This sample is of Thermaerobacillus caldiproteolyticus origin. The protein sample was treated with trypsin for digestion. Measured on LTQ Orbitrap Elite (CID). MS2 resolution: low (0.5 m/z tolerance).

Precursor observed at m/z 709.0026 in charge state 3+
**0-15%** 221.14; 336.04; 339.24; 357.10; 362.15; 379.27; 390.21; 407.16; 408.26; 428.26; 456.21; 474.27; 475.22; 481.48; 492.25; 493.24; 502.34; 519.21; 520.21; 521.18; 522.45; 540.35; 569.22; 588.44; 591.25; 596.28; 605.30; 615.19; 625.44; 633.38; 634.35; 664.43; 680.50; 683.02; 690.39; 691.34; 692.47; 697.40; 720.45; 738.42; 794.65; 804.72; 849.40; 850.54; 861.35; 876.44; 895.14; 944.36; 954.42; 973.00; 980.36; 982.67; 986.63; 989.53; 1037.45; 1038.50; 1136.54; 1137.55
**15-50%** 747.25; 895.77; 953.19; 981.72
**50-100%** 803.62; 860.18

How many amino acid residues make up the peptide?
Residue count: 19.

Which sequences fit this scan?
YGDALIQDIVGMEEYHSGK, probability 0.99

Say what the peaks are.
221.14 b2 | 336.04 b3 | 407.16 b4 | 408.26 b4 M+1 | 519.21 y9^2 | 520.21 b5 | 521.18 b5 M+1 | 605.30 a6 | 625.44 y11^2 | 633.38 b6 | 634.35 b6 M+1 | 683.02 y12^2 | 720.45 y6 | 747.25 y13^2 | 803.62 y14^2 | 849.40 y7 | 850.54 y7 M+1 | 860.18 y15^2 | 876.44 b8 | 895.77 y16^2 | 953.19 y17^2 | 981.72 y18^2 | 989.53 b9 | 1037.45 y9 | 1038.50 y9 M+1 | 1136.54 y10 | 1137.55 y10 M+1

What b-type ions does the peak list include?
b2, b3, b4, b5, b6, b8 and b9.

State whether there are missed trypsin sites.
None were missed.

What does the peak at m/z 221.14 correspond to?
The peak at m/z 221.14 is the ion b2, which here means the first 2 residues (YG), charge 1+.